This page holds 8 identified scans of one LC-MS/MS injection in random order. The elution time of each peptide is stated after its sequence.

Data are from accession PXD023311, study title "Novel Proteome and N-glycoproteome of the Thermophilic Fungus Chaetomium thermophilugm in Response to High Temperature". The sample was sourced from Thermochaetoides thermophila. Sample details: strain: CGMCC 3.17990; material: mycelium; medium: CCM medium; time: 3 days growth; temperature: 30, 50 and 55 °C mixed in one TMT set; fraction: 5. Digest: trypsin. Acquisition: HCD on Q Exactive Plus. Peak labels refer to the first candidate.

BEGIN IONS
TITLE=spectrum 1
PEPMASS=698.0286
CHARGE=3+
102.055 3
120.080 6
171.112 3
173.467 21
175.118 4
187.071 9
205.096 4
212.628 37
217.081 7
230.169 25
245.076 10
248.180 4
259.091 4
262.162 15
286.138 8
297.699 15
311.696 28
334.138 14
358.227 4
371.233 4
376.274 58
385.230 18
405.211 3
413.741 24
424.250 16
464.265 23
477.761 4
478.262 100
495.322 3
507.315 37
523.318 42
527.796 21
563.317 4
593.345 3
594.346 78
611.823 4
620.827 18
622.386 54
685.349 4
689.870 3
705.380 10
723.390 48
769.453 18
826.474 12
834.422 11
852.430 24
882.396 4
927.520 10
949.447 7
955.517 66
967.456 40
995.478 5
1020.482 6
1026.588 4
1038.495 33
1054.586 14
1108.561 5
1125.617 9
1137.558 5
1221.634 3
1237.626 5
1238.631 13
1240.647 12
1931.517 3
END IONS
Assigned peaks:
376.27	y1+ +K(+229.16)
507.32	y2+ +M
594.35	y3+ +S
723.39	y4+ +E
852.43	y5+ +E
967.46	y6+ +D
1038.50	y7+ +A
1137.56	y8+ +V
424.25	b1+ +(+229.16)-H(+57.02)
212.63	b1++
523.32	b2+ +V
262.16	b2++
622.39	b3+ +V
311.70	b3++
769.45	b4+ +F
385.23	b4++
826.47	b5+ +G
413.74	b5++
955.52	b6+ +E
478.26	b6++
1054.59	b7+ +V
527.80	b7++
1125.62	b8+ +A
563.32	b8++
1240.65	b9+ +D
620.83	b9++
685.35	b10++ +E
705.38	y4-H2O+
834.42	y5-H2O+
949.45	y6-H2O+
1020.48	y7-H2O+
611.82	b9-H2O++
495.32	a2+
927.52	a6+
1026.59	a7+
171.11	int VA
187.07	int GE
205.10	int FG
217.08	int ES
245.08	int DE
259.09	int EE
286.14	int GEV
334.14	int FGE
102.06	E immonium
120.08	F immonium
230.17	cleaved tag
Proposed peptide: (+229.16)-H(+57.02)VVFGEVADEESMK(+229.16) [90%]
Recorded at 20.5 min

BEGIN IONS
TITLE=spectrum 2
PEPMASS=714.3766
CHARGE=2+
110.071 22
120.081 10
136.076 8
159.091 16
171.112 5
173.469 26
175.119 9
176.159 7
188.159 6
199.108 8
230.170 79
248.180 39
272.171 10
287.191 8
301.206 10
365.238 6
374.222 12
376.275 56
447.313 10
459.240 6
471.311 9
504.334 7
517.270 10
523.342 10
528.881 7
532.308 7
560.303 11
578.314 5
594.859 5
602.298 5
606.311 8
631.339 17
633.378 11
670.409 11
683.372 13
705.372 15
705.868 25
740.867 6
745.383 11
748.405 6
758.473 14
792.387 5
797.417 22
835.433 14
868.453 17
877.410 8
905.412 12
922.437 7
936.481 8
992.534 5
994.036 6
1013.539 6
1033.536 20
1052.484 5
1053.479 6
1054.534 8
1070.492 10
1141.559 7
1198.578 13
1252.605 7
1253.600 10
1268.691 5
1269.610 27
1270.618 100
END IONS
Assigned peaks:
376.28	y1+ +K(+229.16)
523.34	y2+ +F
683.37	y3+ +C(+57.02)
797.42	y4+ +N
868.45	y5+ +A
1054.53	y6+ +W
1141.56	y7+ +S
287.19	b1+ +(+229.16)-G
374.22	b2+ +S
560.30	b3+ +W
631.34	b4+ +A
745.38	b5+ +N
905.41	b6+ +C(+57.02)
1052.48	b7+ +F
532.31	a3+
705.37	precursor-H2O++
705.87	precursor-NH3++
120.08	F immonium
159.09	W immonium
230.17	cleaved tag
1053.48	b7+ iso1
Proposed peptide: (+229.16)-GSWANC(+57.02)FK(+229.16) [99%]
Recorded at 23.0 min

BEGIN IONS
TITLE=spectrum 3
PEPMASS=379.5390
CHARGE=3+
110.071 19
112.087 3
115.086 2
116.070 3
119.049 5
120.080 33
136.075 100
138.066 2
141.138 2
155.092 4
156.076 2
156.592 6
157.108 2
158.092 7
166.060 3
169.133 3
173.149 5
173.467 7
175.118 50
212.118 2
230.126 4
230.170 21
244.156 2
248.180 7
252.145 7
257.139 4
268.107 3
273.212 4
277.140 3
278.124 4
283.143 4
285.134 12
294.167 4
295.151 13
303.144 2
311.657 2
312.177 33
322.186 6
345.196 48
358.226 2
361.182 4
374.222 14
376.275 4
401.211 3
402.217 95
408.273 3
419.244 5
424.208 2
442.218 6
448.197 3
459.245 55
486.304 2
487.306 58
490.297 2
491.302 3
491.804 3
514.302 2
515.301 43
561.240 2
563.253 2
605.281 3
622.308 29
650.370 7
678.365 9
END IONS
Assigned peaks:
175.12	y1+ +R
312.18	y2+ +H
156.59	y2++
459.25	y3+ +F
230.13	y3++
622.31	y4+ +Y
311.66	y4++
345.20	b1+ +(+229.16)-N(+0.98)
402.22	b2+ +G
515.30	b3+ +I
678.37	b4+ +Y
157.11	y1-H2O+
158.09	y1-NH3+
294.17	y2-H2O+
295.15	y2-NH3+
442.22	y3-NH3+
605.28	y4-NH3+
303.14	y4-NH3++
374.22	a2+
487.31	a3+
650.37	a4+
257.14	int FH-CO
285.13	int FH
448.20	int YFH
110.07	H immonium
112.09	R-NH3 immonium
120.08	F immonium
136.08	Y immonium
230.17	cleaved tag
Proposed peptide: (+229.16)-N(+0.98)GIYFHR [99%]
Recorded at 14.8 min

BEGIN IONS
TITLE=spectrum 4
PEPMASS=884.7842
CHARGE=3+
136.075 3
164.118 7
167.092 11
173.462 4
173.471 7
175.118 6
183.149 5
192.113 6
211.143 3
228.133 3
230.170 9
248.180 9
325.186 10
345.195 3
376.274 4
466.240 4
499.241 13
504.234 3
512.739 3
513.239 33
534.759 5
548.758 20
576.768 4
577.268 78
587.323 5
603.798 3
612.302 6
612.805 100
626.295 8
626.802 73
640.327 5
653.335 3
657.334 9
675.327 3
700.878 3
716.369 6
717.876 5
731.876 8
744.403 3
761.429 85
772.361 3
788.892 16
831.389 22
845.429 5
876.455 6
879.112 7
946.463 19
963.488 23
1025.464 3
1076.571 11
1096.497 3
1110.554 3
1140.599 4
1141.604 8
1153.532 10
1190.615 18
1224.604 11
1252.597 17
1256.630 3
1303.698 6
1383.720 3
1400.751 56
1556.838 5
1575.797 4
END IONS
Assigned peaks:
175.12	y1+ +R
466.24	y3+ +QY
761.43	y6+ +PVV
876.46	y7+ +D
963.49	y8+ +S
1076.57	y9+ +I
1190.62	y10+ +N
1303.70	y11+ +L
1400.75	y12+ +P
700.88	y12++
1556.84	y14+ +GV
345.20	b1+ +(+229.16)-D
587.32	b3+ +LE
716.37	b4+ +E
831.39	b5+ +D
1025.46	b6+ +H(+57.02)
513.24	b6++
548.76	b7++ +A
1153.53	b8+ +G
577.27	b8++
1252.60	b9+ +V
626.80	b9++
675.33	b10++ +P
731.88	b11++ +L
788.89	b12++ +N
845.43	b13++ +I
946.46	b15++ +SD
744.40	y6-NH3+
1383.72	y12-NH3+
504.23	b6-H2O++
1224.60	a9+
879.11	precursor-NH3+++
183.15	int PL-CO
211.14	int PL
228.13	int LN
325.19	int PLN
640.33	int PLNISD
136.08	Y immonium
230.17	cleaved tag
Proposed peptide: (+229.16)-DLEEDH(+57.02)AGVPLNISDPVVQYR [90%]
Recorded at 24.0 min

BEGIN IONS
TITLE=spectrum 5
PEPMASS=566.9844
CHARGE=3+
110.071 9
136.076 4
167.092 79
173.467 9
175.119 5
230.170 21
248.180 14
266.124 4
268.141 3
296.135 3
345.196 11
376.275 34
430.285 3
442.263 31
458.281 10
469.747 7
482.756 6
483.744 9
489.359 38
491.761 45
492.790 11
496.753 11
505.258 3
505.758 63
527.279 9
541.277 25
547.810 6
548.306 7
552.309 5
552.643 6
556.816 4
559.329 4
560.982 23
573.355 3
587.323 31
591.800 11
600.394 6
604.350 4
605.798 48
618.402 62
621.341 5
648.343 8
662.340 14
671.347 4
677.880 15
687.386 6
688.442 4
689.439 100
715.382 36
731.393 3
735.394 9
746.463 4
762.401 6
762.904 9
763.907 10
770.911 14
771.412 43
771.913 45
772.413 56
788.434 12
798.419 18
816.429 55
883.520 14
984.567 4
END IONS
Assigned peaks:
376.28	y1+ +K(+229.16)
489.36	y2+ +I
618.40	y3+ +E
689.44	y4+ +A
883.52	y5+ +H(+57.02)
442.26	y5++
984.57	y6+ +T
492.79	y6++
556.82	y7++ +Q
621.34	y8++ +E
677.88	y9++ +L
345.20	b1+ +(+229.16)-D
458.28	b2+ +L
587.32	b3+ +E
715.38	b4+ +Q
816.43	b5+ +T
505.76	b6++ +H(+57.02)
541.28	b7++ +A
605.80	b8++ +E
662.34	b9++ +I
600.39	y3-H2O+
547.81	y7-H2O++
548.31	y7-NH3++
798.42	b5-H2O+
496.75	b6-H2O++
430.29	a2+
559.33	a3+
687.39	a4+
788.43	a5+
560.98	precursor-H2O+++
266.12	int H(+57.02)A
268.14	int TH(+57.02)-CO
296.14	int TH(+57.02)
110.07	H immonium
230.17	cleaved tag
Proposed peptide: (+229.16)-DLEQTH(+57.02)AEIK(+229.16) [90%]
Recorded at 13.1 min

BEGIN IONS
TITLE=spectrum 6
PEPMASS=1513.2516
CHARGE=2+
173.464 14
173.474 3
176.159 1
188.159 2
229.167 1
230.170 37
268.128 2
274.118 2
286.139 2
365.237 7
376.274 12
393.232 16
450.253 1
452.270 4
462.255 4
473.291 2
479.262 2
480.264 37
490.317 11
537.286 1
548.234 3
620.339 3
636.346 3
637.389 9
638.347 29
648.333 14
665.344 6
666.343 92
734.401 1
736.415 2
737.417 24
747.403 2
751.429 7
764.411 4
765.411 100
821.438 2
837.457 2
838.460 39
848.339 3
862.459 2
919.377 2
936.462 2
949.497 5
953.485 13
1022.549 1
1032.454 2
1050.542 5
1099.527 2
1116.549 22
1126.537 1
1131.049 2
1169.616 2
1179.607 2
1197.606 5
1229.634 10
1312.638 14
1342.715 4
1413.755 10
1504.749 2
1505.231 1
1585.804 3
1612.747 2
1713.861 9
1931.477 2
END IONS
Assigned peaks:
376.27	y1+ +K(+229.16)
490.32	y2+ +N
637.39	y3+ +F
751.43	y4+ +N
838.46	y5+ +S
953.49	y6+ +D
1116.55	y7+ +Y
1229.63	y8+ +I
1342.72	y9+ +L
1413.76	y10+ +A
1585.80	y12+ +GD
1713.86	y14+ +GA
1131.05	y19++
393.23	b1+ +(+229.16)-Y
480.26	b2+ +S
666.34	b3+ +W
765.41	b4+ +V
862.46	b5+ +P
949.50	b6+ +S
1050.54	b7+ +T
1197.61	b8+ +F
1312.64	b9+ +N(+0.98)
1612.75	b13+
473.29	y2-NH3+
734.40	y4-NH3+
821.44	y5-NH3+
936.46	y6-NH3+
1099.53	y7-NH3+
462.26	b2-H2O+
648.33	b3-H2O+
747.40	b4-H2O+
1179.61	b8-H2O+
365.24	a1+
452.27	a2+
638.35	a3+
737.42	a4+
1022.55	a7+
1169.62	a8+
1504.75	precursor-NH3++
268.13	int PST-H2O
274.12	int SW
286.14	int PST
548.23	int PSTFN(+0.98)
230.17	cleaved tag
Proposed peptide: (+229.16)-YSWVPSTFN(+0.98)GAGDALIYDSNFNK(+229.16) [99%]
Recorded at 33.4 min

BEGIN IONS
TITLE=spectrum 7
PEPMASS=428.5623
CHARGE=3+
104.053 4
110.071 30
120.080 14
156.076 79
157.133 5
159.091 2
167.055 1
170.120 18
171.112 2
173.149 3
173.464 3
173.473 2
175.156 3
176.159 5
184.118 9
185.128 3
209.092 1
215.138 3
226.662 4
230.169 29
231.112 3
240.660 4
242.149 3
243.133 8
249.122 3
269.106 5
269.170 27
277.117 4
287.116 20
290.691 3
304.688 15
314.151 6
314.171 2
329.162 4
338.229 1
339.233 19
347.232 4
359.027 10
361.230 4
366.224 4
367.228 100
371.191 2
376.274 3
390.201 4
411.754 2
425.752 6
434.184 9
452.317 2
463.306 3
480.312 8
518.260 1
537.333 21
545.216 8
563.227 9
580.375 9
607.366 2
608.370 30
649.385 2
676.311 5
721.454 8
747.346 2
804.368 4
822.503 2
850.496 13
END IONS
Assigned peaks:
156.08	y1+ +H
287.12	y2+ +M
434.18	y3+ +F
563.23	y4+ +E
676.31	y5+ +L
747.35	y6+ +A
804.37	y7+ +G
367.23	b1+ +(+229.16)-H
184.12	b1++
480.31	b2+ +I
240.66	b2++
537.33	b3+ +G
269.17	b3++
608.37	b4+ +A
304.69	b4++
721.45	b5+ +L
361.23	b5++
850.50	b6+ +E
425.75	b6++
269.11	y2-H2O+
545.22	y4-H2O+
339.23	a1+
452.32	a2+
580.38	a4+
822.50	a6+
157.13	int AL-CO
171.11	int IG
185.13	int AL
215.14	int LE-CO
242.15	int IGA
243.13	int LE
249.12	int EF-CO
277.12	int EF
314.17	int ALE
371.19	int GALE
390.20	int LEF
104.05	M immonium
110.07	H immonium
120.08	F immonium
230.17	cleaved tag
Proposed peptide: (+229.16)-HIGALEFMH [99%]
Recorded at 21.9 min

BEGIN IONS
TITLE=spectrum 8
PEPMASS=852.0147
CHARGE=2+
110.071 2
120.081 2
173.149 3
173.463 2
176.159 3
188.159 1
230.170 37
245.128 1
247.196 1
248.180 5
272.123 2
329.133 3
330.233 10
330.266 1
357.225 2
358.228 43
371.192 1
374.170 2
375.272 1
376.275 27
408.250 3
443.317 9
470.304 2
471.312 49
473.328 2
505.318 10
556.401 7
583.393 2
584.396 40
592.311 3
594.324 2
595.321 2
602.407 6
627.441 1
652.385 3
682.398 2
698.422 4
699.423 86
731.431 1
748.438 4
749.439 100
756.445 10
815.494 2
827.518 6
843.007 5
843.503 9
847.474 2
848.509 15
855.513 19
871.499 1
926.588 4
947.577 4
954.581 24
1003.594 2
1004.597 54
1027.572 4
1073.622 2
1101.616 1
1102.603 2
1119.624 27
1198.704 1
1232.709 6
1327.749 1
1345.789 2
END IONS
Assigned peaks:
376.28	y1+ +K(+229.16)
505.32	y2+ +E
652.39	y3+ +F
749.44	y4+ +P
848.51	y5+ +V
947.58	y6+ +V
1004.60	y7+ +G
1119.62	y8+ +N(+0.98)
1232.71	y9+ +I
1345.79	y10+ +L
358.23	b1+ +(+229.16)-Q
471.31	b2+ +L
584.40	b3+ +I
699.42	b4+ +N(+0.98)
756.45	b5+ +G
855.51	b6+ +V
954.58	b7+ +V
1198.70	b9+ +PF
1327.75	b10+ +E
731.43	y4-H2O+
1101.62	y8-H2O+
1102.60	y8-NH3+
682.40	b4-NH3+
330.23	a1+
443.32	a2+
556.40	a3+
827.52	a6+
926.59	a7+
843.01	precursor-H2O++
843.50	precursor-NH3++
245.13	int PF
272.12	int N(+0.98)GV
371.19	int N(+0.98)GVV
374.17	int PFE
120.08	F immonium
230.17	cleaved tag
Proposed peptide: (+229.16)-QLIN(+0.98)GVVPFEK(+229.16) [90%]
Recorded at 28.0 min